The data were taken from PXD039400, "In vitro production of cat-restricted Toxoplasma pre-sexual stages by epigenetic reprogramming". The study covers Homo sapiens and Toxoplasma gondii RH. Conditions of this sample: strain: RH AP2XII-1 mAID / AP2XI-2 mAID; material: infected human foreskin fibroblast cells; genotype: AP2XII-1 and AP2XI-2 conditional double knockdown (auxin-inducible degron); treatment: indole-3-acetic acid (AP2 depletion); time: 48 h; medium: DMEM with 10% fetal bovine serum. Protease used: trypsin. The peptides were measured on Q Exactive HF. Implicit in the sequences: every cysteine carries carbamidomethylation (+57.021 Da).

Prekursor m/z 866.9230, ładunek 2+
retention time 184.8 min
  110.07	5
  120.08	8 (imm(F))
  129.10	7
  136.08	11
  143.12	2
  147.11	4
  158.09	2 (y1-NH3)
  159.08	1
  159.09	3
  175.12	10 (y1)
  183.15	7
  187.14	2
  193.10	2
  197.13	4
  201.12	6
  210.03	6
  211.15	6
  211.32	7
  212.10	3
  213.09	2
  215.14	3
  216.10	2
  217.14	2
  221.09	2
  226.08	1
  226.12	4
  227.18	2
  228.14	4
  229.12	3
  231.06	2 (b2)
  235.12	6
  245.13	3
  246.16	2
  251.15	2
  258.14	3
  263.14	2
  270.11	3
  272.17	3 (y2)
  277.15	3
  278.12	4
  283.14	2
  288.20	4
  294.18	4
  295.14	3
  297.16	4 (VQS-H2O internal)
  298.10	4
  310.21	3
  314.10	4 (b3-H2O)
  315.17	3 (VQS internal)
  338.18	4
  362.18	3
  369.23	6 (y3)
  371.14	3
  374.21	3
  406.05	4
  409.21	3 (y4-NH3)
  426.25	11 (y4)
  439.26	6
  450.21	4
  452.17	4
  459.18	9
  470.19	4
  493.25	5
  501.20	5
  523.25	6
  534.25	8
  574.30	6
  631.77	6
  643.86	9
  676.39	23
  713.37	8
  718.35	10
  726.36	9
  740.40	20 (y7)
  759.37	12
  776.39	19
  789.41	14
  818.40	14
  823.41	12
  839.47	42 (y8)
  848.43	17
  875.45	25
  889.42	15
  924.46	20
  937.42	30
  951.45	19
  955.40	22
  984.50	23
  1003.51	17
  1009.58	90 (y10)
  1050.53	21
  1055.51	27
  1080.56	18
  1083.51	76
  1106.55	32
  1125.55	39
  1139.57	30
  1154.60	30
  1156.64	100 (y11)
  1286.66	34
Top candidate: DDTNMFGLVQSVGPPR (99%)
Elemental formula: C74H117N21O25S | Theoretical neutral mass: 1731.8250 Da | Precursor mass error: +3.7 ppm | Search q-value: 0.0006 | Neutral mass: 1731.831 Da | Residues the ladder does not order: T3-M5, G7-L8, Q10-V12